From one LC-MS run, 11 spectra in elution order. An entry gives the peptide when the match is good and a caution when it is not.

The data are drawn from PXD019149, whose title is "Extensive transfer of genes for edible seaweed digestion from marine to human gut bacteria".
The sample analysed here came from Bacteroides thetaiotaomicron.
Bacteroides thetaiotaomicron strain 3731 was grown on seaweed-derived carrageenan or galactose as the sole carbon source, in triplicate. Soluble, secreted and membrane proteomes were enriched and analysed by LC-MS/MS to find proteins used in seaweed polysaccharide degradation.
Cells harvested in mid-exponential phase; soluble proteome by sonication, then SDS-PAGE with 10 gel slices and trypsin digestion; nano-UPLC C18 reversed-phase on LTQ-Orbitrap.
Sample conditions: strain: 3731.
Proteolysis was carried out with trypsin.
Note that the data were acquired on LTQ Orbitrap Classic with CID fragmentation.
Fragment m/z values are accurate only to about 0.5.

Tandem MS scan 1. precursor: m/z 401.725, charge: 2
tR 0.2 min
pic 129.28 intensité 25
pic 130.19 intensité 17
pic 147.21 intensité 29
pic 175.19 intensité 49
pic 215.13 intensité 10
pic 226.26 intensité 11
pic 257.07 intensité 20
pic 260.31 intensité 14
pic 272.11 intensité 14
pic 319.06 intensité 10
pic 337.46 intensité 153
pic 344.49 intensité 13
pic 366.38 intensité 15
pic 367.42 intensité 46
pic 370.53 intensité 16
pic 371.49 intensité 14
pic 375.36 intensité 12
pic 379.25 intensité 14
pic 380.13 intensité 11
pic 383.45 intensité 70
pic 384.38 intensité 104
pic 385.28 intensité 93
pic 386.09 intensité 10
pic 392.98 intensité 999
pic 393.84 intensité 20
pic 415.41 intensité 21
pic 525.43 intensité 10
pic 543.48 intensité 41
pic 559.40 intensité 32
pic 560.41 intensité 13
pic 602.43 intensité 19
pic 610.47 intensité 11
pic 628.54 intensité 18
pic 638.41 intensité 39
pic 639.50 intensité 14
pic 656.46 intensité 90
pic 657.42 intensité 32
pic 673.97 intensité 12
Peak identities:
ion	m/z
y1+	147.21
y5+	559.40
b4+	415.41
b5+	543.48
b6+	656.46
y1-H2O+	129.28
b6-H2O+	638.41
prec-H2O++	392.98
y5+ iso1	560.41
Shortlist: {"KDGNQIK": 0.95}
From protein: Integrase (xerD_4, A0A0P0FJ49)
Order not fixed by the main ion series: K1-D2, G3-N4

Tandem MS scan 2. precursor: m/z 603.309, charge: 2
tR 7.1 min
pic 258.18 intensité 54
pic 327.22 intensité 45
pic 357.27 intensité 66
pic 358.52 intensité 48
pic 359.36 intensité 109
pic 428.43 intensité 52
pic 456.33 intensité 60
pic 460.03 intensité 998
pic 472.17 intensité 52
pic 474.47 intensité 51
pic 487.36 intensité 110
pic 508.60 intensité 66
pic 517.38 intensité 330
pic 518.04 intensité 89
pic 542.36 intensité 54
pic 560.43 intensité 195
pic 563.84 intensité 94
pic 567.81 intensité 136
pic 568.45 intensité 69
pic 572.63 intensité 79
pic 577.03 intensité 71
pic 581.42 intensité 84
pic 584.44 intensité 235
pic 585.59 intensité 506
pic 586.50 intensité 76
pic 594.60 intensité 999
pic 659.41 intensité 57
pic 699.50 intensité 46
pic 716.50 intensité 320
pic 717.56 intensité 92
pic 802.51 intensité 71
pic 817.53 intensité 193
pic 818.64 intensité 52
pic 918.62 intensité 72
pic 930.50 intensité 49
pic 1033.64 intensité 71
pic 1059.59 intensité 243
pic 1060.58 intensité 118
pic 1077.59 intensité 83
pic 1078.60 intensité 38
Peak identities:
ion	m/z
y4+	560.43
y5+	659.41
y6+	716.50
y7+	817.53
y8+	918.62
y8++	460.03
y9+	1033.64
y9++	517.38
y10++	567.81
b8+	802.51
b9+	930.50
b10+	1059.59
y2-H2O+	258.18
y4-H2O+	542.36
y6-NH3+	699.50
b5-H2O+	472.17
prec-H2O++	594.60
y6+ iso1	717.56
y7+ iso1	818.64
b10+ iso1	1060.58
Shortlist: {"ATDTTGVRQEK": 0.99}
Order not fixed by the main ion series: none

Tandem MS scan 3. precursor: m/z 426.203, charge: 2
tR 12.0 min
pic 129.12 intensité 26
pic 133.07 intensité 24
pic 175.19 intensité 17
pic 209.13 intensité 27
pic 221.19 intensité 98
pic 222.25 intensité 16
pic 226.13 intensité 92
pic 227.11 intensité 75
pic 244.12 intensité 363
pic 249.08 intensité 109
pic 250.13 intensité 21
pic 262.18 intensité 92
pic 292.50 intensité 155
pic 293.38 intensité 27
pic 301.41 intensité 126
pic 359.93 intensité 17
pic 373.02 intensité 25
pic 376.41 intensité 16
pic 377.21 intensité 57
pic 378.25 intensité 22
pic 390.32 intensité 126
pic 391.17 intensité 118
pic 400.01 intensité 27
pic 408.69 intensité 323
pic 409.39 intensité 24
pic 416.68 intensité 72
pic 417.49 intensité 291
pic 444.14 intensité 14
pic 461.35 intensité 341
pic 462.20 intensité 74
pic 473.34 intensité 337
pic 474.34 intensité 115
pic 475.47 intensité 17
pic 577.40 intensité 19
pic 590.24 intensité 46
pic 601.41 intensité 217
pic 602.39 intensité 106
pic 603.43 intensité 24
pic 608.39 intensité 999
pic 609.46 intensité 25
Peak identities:
ion	m/z
y1+	175.19
y2+	262.18
y3+	390.32
y4+	461.35
y5+	608.39
b2+	244.12
b3+	391.17
b4+	462.20
b5+	590.24
b2-H2O+	226.13
prec-H2O++	417.49
y5+ iso1	609.46
Shortlist: {"DQFAQSR": 0.99}
Order not fixed by the main ion series: D1-Q2

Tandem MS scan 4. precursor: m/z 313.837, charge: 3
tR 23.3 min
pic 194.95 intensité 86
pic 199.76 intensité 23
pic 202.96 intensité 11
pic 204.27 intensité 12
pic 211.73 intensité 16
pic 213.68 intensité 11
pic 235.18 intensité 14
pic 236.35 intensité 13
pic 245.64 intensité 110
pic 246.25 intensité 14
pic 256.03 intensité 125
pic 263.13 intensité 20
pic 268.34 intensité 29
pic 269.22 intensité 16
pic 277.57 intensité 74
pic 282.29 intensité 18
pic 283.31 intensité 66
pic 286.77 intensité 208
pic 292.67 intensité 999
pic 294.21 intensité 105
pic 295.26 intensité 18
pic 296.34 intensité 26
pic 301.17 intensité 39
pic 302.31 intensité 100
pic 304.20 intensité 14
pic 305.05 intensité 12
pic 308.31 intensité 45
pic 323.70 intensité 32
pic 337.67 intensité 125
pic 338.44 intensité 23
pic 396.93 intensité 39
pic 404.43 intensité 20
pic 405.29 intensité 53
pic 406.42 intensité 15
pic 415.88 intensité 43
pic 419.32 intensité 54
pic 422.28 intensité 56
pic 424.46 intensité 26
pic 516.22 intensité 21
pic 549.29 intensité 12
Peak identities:
ion	m/z
y2+	294.21
y3+	422.28
y4++	268.34
y6++	396.93
Shortlist: {"M[+15.9949]KEIQFK": 0.90}
Order not fixed by the main ion series: K2-E3, F6-K7

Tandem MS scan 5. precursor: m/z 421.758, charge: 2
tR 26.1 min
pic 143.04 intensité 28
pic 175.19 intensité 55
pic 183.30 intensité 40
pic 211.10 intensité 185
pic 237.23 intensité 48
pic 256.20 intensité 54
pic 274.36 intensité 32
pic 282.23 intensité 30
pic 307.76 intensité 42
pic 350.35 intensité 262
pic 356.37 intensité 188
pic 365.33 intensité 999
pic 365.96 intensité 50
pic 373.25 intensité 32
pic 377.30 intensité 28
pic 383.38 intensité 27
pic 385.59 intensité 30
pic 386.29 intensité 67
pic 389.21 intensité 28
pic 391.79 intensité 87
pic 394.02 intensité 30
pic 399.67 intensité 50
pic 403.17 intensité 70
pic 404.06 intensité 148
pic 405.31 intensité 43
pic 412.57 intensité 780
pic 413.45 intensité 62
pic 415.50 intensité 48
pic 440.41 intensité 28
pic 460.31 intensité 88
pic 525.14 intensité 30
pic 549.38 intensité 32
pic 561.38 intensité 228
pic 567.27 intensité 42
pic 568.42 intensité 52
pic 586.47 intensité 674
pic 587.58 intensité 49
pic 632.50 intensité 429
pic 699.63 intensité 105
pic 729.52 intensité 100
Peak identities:
ion	m/z
y1+	175.19
y2+	274.36
y3+	373.25
y4+	460.31
y5+	561.38
y6+	632.50
y7+	729.52
y7++	365.33
b2+	211.10
b3+	282.23
b4+	383.38
y2-H2O+	256.20
y3-NH3+ or y7-H2O++	356.37
prec-H2O++	412.57
Shortlist: {"LPATSVVR": 0.99}
Order not fixed by the main ion series: none

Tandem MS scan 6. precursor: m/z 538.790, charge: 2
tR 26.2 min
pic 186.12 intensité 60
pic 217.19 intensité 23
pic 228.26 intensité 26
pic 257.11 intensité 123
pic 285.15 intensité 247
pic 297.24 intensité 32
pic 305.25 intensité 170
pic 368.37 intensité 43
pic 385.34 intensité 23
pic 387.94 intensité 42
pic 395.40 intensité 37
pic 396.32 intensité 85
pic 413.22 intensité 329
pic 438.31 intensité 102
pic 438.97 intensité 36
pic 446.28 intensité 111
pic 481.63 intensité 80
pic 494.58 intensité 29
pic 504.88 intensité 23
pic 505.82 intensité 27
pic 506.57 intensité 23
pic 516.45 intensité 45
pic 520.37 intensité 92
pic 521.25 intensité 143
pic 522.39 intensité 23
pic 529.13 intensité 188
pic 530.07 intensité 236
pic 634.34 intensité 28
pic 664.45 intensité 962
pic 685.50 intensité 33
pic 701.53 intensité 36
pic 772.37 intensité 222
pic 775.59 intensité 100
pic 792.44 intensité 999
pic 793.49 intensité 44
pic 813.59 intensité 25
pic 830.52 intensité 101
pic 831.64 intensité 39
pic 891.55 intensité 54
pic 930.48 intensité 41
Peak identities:
ion	m/z
y3+	305.25
y6+	664.45
y7+	792.44
y8+	891.55
y8++	446.28
b3+	186.12
b4+	285.15
b5+	413.22
b8+	772.37
b10+	930.48
a4+	257.11
prec-H2O++	530.07
y7+ iso1	793.49
Shortlist: {"GGAVQPYVSAK": 0.99}
Order not fixed by the main ion series: G1-A3, P6-V8, S9-A10

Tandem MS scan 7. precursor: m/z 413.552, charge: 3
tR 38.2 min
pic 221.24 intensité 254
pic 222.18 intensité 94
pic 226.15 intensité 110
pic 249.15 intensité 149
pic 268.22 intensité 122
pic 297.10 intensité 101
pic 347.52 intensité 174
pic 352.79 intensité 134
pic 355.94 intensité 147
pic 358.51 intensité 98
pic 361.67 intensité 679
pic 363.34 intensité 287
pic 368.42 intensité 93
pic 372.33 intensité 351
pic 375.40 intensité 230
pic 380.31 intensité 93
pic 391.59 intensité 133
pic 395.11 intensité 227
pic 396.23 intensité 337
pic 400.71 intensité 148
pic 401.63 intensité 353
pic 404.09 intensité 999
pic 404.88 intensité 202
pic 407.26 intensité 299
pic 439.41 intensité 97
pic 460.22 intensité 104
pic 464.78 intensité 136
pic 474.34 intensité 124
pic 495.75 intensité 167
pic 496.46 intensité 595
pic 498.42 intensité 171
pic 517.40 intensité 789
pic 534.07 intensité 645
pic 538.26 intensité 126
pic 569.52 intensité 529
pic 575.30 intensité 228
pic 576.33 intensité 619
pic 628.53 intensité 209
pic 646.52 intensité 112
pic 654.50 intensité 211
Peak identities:
ion	m/z
y4+	460.22
y5+	517.40
y6+	646.52
y7++	372.33
y8++	400.71
y9++	474.34
b3+	439.41
b4+	496.46
b5++	297.10
b6++	361.67
Shortlist: {"KYFGPEGELAK": 0.99}
Order not fixed by the main ion series: K1-Y2, E8-K11

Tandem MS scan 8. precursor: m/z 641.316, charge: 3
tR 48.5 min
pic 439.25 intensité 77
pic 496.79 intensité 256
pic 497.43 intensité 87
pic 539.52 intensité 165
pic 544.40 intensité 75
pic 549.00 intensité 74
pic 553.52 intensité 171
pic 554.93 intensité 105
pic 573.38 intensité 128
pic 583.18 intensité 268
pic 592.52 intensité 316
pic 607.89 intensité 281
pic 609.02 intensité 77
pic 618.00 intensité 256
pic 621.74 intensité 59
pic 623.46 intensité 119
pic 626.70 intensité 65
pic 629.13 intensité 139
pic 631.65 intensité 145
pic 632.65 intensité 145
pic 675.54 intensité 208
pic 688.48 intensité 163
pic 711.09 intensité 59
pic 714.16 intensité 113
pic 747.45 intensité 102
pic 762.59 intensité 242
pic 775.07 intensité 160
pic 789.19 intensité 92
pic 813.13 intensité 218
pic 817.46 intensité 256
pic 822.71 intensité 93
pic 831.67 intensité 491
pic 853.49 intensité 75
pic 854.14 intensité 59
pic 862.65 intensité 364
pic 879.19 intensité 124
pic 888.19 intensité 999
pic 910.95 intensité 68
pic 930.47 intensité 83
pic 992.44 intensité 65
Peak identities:
ion	m/z
y5+	573.38
y6+	688.48
y7+	817.46
y8+	930.47
y12++	714.16
y13++	762.59
y14++	813.13
y15++	862.65
y16++	910.95
y16+++	607.89
b8++	439.25
b9+	992.44
b9++	496.79
b10++	553.52
b11++	618.00
b12++	675.54
b13++	711.09
b14++	775.07
b15++	831.67
b15+++	554.93
b16++	888.19
b16+++	592.52
y15-H2O++	853.49
b10-H2O++	544.40
b16-H2O++	879.19
Shortlist: {"TPVTPHDEDIEDAKIIE": 0.99}
Order not fixed by the main ion series: H6-E8

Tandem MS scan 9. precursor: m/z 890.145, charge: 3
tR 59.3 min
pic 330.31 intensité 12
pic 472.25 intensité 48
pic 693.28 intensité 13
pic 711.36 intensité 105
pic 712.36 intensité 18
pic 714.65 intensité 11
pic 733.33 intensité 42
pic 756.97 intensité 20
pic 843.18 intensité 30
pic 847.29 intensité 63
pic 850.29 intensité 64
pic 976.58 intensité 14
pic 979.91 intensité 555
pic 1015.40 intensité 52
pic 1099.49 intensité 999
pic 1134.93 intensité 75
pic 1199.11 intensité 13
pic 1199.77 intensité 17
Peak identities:
ion	m/z
y15++	847.29
y18++	979.91
y19++	1015.40
y21++	1099.49
y21+++	733.33
y22++	1134.93
y24+++	843.18
b5+	472.25
b8+	711.36
b11+	976.58
b8+ iso1	712.36
Shortlist: {"AAEEAPAAPPAPPAPTKEEVLLTEIR": 0.90}
From protein: Large-conductance mechanosensitive channel (mscL, Q89ZV7)
Order not fixed by the main ion series: P6-A7, P9-A11, P12-R26

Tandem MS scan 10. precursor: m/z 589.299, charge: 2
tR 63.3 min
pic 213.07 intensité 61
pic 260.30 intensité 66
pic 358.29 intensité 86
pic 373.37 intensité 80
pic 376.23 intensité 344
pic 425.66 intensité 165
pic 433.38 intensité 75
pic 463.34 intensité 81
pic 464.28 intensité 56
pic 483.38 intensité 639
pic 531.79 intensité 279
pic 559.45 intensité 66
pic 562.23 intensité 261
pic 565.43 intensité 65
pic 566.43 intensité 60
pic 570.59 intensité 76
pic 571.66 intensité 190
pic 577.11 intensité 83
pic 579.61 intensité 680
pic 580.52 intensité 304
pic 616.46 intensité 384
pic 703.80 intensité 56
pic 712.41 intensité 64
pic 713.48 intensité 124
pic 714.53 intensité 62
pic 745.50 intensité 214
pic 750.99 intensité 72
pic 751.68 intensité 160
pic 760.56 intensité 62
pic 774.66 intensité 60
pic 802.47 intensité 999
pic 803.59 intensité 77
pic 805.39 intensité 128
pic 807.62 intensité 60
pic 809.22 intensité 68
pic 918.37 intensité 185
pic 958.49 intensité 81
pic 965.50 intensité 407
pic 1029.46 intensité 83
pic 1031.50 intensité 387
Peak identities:
ion	m/z
y2+	260.30
y3+	373.37
y4+	559.45
y5+	616.46
y6+	745.50
y7+	802.47
y8+	965.50
y8++	483.38
y9++	531.79
b2+	213.07
b3+	376.23
b4+	433.38
b5+	562.23
b7+	805.39
b8+	918.37
b9+	1031.50
b3-H2O+	358.29
y7+ iso1	803.59
Shortlist: {"DPYGEGWLIK": 0.99}
From protein: Glycine cleavage system H protein (gcvH, Q8A4S8)
Order not fixed by the main ion series: none

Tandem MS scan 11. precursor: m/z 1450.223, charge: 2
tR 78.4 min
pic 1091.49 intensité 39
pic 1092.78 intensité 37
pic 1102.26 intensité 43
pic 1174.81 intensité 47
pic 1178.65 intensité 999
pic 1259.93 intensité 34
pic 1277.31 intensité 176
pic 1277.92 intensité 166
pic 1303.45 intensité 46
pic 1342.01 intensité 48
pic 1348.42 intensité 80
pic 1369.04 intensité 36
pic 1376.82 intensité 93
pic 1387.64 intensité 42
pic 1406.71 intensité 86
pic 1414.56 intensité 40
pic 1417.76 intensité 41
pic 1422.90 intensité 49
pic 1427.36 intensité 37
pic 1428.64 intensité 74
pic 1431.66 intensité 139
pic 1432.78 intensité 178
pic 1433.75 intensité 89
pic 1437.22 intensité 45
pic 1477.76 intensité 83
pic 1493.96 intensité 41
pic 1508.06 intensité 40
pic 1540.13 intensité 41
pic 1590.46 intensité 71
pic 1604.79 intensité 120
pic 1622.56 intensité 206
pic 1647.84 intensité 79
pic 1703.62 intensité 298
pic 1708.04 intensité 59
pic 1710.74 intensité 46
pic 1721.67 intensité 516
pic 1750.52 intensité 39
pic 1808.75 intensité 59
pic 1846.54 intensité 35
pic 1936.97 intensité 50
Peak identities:
ion	m/z
y10+	1178.65
y11+	1277.92
y12+	1406.71
y13+	1477.76
y16+	1808.75
b10+	1091.49
b15+	1622.56
b16+	1721.67
b11-H2O+	1174.81
b15-H2O+	1604.79
b16-H2O+	1703.62
Shortlist: {"IISLADIAMYTDDAEVPLYDVLEAMK": 0.60}